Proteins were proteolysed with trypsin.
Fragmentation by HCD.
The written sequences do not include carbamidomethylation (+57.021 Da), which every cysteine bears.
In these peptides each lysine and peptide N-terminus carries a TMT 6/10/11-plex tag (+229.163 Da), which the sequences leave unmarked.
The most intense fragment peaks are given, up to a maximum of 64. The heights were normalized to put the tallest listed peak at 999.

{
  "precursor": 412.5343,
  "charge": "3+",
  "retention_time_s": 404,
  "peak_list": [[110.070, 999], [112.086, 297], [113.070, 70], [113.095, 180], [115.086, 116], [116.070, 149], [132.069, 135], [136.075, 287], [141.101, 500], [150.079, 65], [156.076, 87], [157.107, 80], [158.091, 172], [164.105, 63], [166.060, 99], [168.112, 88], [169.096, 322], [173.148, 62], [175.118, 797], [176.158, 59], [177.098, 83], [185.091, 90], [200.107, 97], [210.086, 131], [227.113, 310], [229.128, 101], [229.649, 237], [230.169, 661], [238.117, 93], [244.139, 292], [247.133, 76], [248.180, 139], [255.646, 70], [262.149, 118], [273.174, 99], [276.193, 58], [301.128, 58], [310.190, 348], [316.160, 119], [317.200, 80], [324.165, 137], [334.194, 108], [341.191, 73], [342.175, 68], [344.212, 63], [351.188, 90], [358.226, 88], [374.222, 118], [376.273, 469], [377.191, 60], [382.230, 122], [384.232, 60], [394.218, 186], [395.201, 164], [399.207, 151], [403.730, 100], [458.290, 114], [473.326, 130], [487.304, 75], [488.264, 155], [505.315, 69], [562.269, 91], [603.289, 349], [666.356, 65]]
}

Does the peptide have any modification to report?
No reportable modification.

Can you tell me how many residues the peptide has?
It has 9 residues.

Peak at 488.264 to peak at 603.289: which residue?
Spacing 115.025 -> aspartate (D), residue mass 115.027.

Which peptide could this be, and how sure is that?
{"GSNDAYHSR": 0.99}

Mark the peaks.
175.118 y1, 262.149 y2, 399.207 y3, 200.107 y3 2+, 562.269 y4, 374.222 b2, 488.264 b3, 603.289 b4, 157.107 y1-H2O, 158.091 y1-NH3, 244.139 y2-H2O, 110.070 imm(H), 112.086 imm(R-NH3), 136.075 imm(Y), 230.169 cleaved tag

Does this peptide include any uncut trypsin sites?
Missed sites: 0.

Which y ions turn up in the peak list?
y1, y2, y3 and y4.